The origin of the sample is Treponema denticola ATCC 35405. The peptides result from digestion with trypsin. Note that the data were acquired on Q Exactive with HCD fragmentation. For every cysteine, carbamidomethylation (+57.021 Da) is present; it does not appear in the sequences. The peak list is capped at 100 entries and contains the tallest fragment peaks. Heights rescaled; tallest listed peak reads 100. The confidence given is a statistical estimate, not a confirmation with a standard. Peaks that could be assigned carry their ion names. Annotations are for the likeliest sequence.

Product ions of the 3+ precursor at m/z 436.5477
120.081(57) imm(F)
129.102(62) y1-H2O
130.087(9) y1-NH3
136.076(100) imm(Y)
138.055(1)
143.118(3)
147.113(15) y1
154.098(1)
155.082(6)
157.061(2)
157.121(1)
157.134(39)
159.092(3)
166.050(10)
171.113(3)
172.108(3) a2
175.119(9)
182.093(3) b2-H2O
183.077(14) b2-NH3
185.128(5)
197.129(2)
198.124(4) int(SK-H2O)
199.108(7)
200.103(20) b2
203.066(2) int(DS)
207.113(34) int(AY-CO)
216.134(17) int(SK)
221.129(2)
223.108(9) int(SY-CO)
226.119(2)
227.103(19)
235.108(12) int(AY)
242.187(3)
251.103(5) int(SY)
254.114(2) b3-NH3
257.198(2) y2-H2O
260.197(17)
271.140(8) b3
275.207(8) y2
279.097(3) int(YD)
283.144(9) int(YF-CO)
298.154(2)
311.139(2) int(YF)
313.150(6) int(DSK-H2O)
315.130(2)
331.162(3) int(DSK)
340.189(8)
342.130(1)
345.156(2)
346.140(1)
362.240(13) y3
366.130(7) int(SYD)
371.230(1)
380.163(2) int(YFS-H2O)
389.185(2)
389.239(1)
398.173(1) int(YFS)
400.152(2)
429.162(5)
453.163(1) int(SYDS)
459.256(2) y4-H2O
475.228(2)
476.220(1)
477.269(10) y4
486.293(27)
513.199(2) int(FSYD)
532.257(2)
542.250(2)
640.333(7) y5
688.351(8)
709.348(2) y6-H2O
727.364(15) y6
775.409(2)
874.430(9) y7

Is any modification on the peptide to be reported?
Nope.

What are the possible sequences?
AQAYFSYDSKK (very high, 99%)

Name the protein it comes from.
Pyruvate ferredoxin/flavodoxin oxidoreductase family protein (TDE_0665, Q73PY0), residues 457 to 467.

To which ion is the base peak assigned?
m/z 136.076 is assigned as imm(Y), that is, the immonium ion of tyrosine.

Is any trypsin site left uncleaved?
1, located after K10.

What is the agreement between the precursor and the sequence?
The deviation from the calculated m/z of 436.5471 is +1.5 ppm.